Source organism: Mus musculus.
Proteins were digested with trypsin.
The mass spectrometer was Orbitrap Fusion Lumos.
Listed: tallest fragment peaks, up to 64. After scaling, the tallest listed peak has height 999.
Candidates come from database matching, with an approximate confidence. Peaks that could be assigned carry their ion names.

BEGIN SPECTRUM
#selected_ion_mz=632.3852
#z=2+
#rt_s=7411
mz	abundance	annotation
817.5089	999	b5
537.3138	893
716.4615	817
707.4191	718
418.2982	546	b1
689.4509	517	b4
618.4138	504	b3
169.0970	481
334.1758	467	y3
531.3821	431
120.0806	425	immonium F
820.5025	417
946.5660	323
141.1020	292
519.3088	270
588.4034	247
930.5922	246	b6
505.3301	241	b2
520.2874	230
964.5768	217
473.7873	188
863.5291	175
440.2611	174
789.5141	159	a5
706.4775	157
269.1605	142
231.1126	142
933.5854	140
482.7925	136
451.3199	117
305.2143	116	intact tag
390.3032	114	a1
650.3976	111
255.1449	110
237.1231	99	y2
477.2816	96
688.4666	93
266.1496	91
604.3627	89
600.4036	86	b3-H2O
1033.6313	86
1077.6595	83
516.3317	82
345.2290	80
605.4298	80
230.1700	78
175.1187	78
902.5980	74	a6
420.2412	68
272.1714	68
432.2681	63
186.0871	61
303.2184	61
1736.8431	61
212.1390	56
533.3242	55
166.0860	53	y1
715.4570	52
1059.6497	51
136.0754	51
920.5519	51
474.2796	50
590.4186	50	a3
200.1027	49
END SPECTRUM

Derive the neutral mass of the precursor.
Multiplying (m/z − 1.00728) by 2 gives a neutral mass of 1262.756 Da.

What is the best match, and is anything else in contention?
{"(tmtpro)-LSLAQLPAF": "99%"}
Likely interfering peptide: (tmtpro)-LLGQFTLIGIPPAPR (3+), giving y1 175.1187, y2 272.1714, y4 440.2611, b2 531.3821, y5 537.3138, b3 588.4034, y6 650.3976, y7 707.4191, b4 716.4615, y8 820.5025, b5 863.5291, y9 933.5854, b6 964.5768, b7 1077.6595